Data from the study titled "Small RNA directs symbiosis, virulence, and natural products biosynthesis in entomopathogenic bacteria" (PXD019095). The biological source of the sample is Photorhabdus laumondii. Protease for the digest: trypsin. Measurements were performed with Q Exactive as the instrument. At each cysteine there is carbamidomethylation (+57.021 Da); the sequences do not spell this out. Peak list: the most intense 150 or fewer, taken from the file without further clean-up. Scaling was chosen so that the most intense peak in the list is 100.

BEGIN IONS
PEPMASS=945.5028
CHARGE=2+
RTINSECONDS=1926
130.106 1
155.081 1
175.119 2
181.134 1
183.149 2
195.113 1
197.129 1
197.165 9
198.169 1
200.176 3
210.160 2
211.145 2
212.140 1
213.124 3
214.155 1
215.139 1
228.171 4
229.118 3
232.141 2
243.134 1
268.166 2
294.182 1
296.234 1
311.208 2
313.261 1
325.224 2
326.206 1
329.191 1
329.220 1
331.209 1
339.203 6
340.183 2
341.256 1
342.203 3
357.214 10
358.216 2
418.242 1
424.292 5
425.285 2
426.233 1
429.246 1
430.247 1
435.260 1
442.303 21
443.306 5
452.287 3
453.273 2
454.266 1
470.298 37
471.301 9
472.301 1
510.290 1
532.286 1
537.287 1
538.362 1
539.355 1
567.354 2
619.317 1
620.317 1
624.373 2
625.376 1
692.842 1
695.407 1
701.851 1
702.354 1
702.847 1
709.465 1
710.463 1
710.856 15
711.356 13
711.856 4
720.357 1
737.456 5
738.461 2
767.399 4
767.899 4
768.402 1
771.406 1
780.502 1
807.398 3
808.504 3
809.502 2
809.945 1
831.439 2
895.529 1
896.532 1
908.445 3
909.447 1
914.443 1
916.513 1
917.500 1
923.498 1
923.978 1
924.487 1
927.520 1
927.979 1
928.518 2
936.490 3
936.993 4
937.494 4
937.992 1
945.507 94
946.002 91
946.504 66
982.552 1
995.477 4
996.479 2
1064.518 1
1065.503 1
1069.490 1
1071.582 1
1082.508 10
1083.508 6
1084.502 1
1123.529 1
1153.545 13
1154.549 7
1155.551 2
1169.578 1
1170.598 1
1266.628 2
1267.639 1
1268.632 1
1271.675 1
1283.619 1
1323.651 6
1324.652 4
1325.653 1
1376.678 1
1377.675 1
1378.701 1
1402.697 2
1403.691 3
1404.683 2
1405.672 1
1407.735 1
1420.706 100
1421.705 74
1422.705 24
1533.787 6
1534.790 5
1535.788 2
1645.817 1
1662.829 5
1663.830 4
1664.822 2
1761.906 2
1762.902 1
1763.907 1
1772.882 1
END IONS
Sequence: KVEIPGLASSTSTSNSVGR
Confidence: 99%
Mods: none
Bond coverage: 17 of 18
Organism: Photorhabdus laumondii
Precursor neutral mass: 1888.991 Da
Ion assignments: [(175.119, "y(1)"), (232.141, "y(2)"), (331.209, "y(3)"), (418.242, "y(4)"), (532.286, "y(5)"), (619.317, "y(6)"), (807.398, "y(8)"), (908.445, "y(9)"), (995.477, "y(10)"), (1082.508, "y(11)"), (1153.545, "y(12)"), (1266.628, "y(13)"), (1323.651, "y(14)"), (1420.706, "y(15)"), (710.856, "y(15)++"), (1533.787, "y(16)"), (767.399, "y(16)++"), (1662.829, "y(17)"), (1761.906, "y(18)"), (228.171, "b(2)"), (357.214, "b(3)"), (470.298, "b(4)"), (567.354, "b(5)"), (624.373, "b(6)"), (737.456, "b(7)"), (895.529, "b(9)"), (982.552, "b(10)"), (1271.675, "b(13)"), (702.354, "y(7)-H2O"), (1402.697, "y(15)-H2O"), (701.851, "y(15)-H2O++"), (1645.817, "y(17)-NH3"), (210.160, "b(2)-H2O"), (211.145, "b(2)-NH3"), (339.203, "b(3)-H2O"), (340.183, "b(3)-NH3"), (452.287, "b(4)-H2O"), (453.273, "b(4)-NH3"), (200.176, "a(2)"), (329.220, "a(3)"), (442.303, "a(4)"), (539.355, "a(5)"), (709.465, "a(7)"), (936.490, "precursor-H2O++"), (936.993, "precursor-NH3++"), (945.507, "precursor++"), (155.081, "internal PG"), (215.139, "internal EI-CO"), (229.118, "internal VE"), (243.134, "internal EI"), (268.166, "internal IPG"), (342.203, "internal VEI"), (426.233, "internal PGLAS"), (358.216, "b(3) M+1"), (443.306, "a(4) M+1"), (471.301, "b(4) M+1"), (472.301, "b(4) M+2"), (620.317, "y(6) M+1"), (625.376, "b(6) M+1"), (710.463, "a(7) M+1"), (711.356, "y(15)++ M+1"), (711.856, "y(15)++ M+2"), (738.461, "b(7) M+1"), (767.899, "y(16)++ M+1"), (768.402, "y(16)++ M+2"), (896.532, "b(9) M+1"), (909.447, "y(9) M+1"), (937.494, "precursor-NH3++ M+1"), (937.992, "precursor-NH3++ M+2"), (946.002, "precursor++ M+1"), (946.504, "precursor++ M+2"), (996.479, "y(10) M+1"), (1083.508, "y(11) M+1"), (1084.502, "y(11) M+2"), (1154.549, "y(12) M+1"), (1155.551, "y(12) M+2"), (1267.639, "y(13) M+1"), (1268.632, "y(13) M+2"), (1324.652, "y(14) M+1"), (1325.653, "y(14) M+2"), (1403.691, "y(15)-H2O M+1"), (1404.683, "y(15)-H2O M+2"), (1405.672, "y(15)-H2O M+3"), (1421.705, "y(15) M+1"), (1422.705, "y(15) M+2"), (1534.790, "y(16) M+1"), (1535.788, "y(16) M+2"), (1663.830, "y(17) M+1"), (1664.822, "y(17) M+2"), (1762.902, "y(18) M+1"), (1763.907, "y(18) M+2")]